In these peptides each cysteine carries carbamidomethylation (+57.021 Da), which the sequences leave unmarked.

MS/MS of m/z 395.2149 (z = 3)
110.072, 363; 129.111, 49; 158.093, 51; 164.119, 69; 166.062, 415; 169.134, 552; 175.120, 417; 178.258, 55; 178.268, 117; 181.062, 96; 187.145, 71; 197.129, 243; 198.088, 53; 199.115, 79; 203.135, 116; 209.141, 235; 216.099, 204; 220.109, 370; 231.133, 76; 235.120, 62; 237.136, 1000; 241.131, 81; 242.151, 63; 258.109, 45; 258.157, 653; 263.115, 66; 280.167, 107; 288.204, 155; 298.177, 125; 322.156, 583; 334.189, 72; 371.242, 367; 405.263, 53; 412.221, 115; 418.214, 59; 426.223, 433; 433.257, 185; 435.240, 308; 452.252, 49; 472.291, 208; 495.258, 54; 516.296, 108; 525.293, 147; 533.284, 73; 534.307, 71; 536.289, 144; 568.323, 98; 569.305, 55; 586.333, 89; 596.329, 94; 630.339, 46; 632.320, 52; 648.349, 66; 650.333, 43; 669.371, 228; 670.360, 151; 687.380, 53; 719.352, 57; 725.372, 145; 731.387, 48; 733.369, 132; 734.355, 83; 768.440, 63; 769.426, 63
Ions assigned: 175.120 -> y1+ | 322.156 -> y2+ | 435.240 -> y3+ | 536.289 -> y4+ | 650.333 -> y5+ | 237.136 -> b2+ | 334.189 -> b3+ | 433.257 -> b4+ | 534.307 -> b5+ | 648.349 -> b6+ | 158.093 -> y1-NH3+ | 258.157 -> y2-CH4SO+ | 371.242 -> y3-CH4SO+ | 418.214 -> y3-NH3+ | 472.291 -> y4-CH4SO+ | 586.333 -> y5-CH4SO+ | 632.320 -> y5-H2O+ | 687.380 -> y6-CH4SO+ | 733.369 -> y6-H2O+ | 734.355 -> y6-NH3+ | 516.296 -> b5-H2O+ | 630.339 -> b6-H2O+ | 731.387 -> b7-H2O+ | 209.141 -> a2+ | 405.263 -> a4+ | 280.167 -> internal PVT-H2O | 298.177 -> internal PVT | 412.221 -> internal PVTN | 110.072 -> immonium H
First choice: VHPVTNTIM(+15.99)R (99%)
Modified residues: oxidation on M9
Formula: C50H86N16O15S
Calculated monoisotopic mass: 1182.6179 Da
Cleavages seen: 8 of 9
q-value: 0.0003
From protein: Protein FixA (RHE_PD00224, Q8KIN8)
Location: 18-27
Species: Rhizobium etli

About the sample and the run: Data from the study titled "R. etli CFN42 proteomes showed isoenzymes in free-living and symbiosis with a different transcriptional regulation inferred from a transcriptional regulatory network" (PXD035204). Species: Rhizobium etli CFN 42. Proteolysis was carried out with trypsin. Data were collected with HCD fragmentation on LTQ.